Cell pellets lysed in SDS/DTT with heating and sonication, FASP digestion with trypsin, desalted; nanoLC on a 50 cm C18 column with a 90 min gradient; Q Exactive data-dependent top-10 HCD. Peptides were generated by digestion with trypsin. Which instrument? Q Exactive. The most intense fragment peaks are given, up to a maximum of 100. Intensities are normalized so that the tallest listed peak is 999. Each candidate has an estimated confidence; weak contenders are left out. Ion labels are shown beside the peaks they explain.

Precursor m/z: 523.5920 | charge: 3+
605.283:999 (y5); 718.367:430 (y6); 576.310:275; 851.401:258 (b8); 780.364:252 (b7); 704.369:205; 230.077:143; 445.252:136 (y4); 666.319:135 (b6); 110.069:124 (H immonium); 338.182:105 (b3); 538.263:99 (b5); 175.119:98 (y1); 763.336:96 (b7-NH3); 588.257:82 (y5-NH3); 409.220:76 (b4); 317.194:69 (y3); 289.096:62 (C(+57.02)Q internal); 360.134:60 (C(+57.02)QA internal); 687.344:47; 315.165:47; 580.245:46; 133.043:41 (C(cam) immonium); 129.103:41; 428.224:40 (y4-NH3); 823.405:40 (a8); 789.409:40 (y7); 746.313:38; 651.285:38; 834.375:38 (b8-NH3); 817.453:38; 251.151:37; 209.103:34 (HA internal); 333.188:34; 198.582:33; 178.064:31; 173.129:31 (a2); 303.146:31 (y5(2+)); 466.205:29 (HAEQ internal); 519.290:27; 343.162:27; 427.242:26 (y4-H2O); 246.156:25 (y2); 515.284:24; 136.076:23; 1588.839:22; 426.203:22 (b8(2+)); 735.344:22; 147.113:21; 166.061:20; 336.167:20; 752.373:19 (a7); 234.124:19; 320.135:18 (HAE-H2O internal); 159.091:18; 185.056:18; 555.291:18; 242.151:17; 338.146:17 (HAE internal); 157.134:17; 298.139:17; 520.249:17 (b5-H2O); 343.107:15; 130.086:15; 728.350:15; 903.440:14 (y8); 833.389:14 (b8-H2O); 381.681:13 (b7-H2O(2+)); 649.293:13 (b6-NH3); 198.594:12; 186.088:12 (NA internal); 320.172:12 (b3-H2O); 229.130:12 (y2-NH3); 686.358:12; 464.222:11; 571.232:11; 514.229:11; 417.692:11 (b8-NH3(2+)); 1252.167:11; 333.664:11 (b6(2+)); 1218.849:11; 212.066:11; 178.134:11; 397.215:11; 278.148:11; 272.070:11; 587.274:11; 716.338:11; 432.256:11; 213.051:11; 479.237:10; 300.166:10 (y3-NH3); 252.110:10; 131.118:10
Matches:
1) TVHAEQNAIC(+57.02)QAAR, 99%
Formula: C63H105N23O22S | Mass error: +1.0 ppm | Bond coverage: 11 of 13 | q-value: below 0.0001 | Source protein: Cell division protein DedD (FUT82_00650, A0A0B7GUI1) | Residues: 84-97
Probable co-eluting peptide: DNIEKNGTR (2+, m/z 523.76): 230.08 (b2) | 333.19 (y3) | 343.16 (b3) | 704.37 (y6) | 817.45 (y7)